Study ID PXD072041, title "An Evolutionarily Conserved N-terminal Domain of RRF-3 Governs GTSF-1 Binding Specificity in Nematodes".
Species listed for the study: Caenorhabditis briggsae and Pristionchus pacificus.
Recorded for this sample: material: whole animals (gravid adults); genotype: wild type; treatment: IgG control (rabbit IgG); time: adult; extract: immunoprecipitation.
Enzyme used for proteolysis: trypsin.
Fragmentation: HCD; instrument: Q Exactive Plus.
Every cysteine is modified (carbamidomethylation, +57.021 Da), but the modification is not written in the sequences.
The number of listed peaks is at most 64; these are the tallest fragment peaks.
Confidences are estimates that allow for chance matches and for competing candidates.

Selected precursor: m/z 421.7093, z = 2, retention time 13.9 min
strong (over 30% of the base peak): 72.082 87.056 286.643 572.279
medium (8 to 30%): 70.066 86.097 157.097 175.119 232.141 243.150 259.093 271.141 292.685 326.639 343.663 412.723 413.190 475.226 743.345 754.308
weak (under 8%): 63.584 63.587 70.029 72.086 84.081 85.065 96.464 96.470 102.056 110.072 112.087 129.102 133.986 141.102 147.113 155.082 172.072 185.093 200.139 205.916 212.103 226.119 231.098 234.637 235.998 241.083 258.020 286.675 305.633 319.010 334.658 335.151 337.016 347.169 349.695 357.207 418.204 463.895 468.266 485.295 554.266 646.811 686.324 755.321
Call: VGNPGAN(deam)GR, 99%
Modified residues: deamidation on N7
Chemical formula: C33H55N13O13
Theoretical neutral mass: 841.4042 Da
Precursor mass error: -0.2 ppm
Intensity explained: 68%
Backbone bonds with an ion: 8 of 8
Protein match: Emb-9 (WBGene00092082, A0A2A6BQ56)
Location: 901-909
Organism: Pristionchus pacificus
Measured neutral mass: 841.404 Da
Order not shown by the fragments: none
Peaks accounted for:
70.066: immonium P
72.082: immonium V
87.056: immonium N
112.087: immonium R-NH3
129.102: a2
155.082: internal PG
157.097: b2
172.072: internal GN
175.119: y1
212.103: internal NP
226.119: internal PGA
232.141: y2
271.141: b3
286.643: y6²⁺
335.151: y7-NH3²⁺
343.663: y7²⁺
347.169: y3
418.204: y4
475.226: y5
572.279: y6
686.324: y7
743.345: y8